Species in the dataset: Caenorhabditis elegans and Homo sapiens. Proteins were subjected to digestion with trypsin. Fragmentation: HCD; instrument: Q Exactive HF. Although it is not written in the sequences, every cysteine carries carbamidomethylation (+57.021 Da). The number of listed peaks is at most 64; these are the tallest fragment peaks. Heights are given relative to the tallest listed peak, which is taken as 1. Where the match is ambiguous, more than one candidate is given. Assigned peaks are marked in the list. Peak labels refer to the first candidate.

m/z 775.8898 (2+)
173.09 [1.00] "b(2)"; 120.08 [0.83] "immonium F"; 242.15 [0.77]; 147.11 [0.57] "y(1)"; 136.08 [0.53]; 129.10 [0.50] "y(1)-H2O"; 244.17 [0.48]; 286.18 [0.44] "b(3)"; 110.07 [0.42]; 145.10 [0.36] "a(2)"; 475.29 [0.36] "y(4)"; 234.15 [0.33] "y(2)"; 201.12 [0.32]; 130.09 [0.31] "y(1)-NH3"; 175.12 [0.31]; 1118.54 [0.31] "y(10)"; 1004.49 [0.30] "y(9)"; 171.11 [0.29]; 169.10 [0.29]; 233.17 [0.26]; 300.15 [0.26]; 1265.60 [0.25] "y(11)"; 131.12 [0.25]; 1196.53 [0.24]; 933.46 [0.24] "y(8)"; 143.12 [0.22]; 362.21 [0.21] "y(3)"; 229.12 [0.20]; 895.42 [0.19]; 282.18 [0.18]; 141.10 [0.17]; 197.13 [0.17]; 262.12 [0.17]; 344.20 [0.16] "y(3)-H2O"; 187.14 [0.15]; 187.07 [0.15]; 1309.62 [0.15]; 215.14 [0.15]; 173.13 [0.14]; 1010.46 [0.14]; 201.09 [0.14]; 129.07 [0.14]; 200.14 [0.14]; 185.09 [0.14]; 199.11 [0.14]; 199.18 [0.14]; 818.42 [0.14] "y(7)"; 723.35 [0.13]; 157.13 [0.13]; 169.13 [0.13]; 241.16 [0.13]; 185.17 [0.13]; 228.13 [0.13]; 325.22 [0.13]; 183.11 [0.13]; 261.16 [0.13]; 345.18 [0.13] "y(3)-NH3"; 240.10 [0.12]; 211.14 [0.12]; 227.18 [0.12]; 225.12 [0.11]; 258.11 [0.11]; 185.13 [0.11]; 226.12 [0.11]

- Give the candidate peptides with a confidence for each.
  TAIFNADDDILQSK (prob. 0.99)

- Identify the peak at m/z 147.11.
  At m/z 147.11: y(1), corresponding to the last residue (K), charge 1+.

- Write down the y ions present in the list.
  y1, y2, y3, y4, y7, y8, y9, y10 and y11.